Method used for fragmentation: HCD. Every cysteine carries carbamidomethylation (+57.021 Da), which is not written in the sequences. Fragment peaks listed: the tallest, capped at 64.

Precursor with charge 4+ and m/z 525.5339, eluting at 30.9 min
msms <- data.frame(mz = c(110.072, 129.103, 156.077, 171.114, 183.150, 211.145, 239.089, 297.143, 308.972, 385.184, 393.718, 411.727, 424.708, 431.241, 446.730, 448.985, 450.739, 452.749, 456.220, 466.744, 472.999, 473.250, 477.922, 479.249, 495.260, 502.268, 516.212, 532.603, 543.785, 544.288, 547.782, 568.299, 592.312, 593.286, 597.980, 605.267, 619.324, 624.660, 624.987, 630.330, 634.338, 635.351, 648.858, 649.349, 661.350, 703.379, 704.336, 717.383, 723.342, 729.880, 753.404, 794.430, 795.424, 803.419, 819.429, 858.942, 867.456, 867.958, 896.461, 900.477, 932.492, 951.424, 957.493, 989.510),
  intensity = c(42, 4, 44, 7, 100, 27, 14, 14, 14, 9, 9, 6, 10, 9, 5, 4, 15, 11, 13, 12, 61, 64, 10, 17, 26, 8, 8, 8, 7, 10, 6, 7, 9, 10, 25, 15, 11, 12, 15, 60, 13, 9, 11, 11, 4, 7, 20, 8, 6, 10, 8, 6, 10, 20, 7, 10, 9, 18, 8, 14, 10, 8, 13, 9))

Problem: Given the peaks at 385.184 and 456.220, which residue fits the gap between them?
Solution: They sit 71.036 apart, and that matches alanine (A) (residue mass 71.037).

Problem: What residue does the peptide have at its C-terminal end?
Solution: It is histidine (H).

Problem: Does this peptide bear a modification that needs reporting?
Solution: No, none.

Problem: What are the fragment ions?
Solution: y1 at 156.08; y3 at 385.18; y4 at 456.22; y5 at 593.29; y5 2+ at 297.14; y7 at 803.42; y8 at 900.48; y8 2+ at 450.74; y9 at 957.49; y9 2+ at 479.25; y10 2+ at 547.78; y12 2+ at 661.35; y13 2+ at 729.88; y14 3+ at 532.60; y16 2+ at 896.46; y16 3+ at 597.98; y17 3+ at 630.33; y17 4+ at 473.00; b2 at 211.15; b12 2+ at 648.86; a2 at 183.15; int. PPVH at 431.24; int. PPVHH at 568.30; immonium H at 110.07; y17 4+ isotope at 473.25

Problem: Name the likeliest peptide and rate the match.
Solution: PIPPVHHLNHGPPLHATQH - 0.99